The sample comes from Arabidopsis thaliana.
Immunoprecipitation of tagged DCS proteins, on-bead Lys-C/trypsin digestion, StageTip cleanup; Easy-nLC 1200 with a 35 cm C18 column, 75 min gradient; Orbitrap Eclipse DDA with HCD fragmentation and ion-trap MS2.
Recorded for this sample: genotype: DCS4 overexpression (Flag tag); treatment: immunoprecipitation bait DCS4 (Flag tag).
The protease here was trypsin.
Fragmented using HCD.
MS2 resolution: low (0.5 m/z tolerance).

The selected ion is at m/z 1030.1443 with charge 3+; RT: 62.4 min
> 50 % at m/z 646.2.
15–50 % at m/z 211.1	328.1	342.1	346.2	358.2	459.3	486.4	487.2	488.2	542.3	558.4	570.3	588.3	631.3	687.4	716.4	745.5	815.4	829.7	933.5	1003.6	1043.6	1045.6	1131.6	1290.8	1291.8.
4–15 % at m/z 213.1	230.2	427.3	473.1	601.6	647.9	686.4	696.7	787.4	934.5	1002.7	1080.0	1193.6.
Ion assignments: 230.2 b4++; 328.1 b3-H2O+; 346.2 b3+; 358.2 y3+; 459.3 b4+; 486.4 y4+; 570.3 b5-H2O+; 588.3 b5+; 646.2 y12++; 687.4 b6+; 1045.6 b9+; 1193.6 y11+; 1290.8 y12+; 1291.8 y12+ isotope
Proposed sequence: DTELEVTQEELDVVPTPDESSDSSKPIE
Certainty: 90%
Modifications: none | Molecular formula: C129H206N30O57 | Calculated mass: 3087.4143 Da | Precursor mass error: -1.0 ppm | Matched intensity: 49% | Bond coverage: 9 of 27 | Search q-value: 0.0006 | Observed mass: 3087.411 Da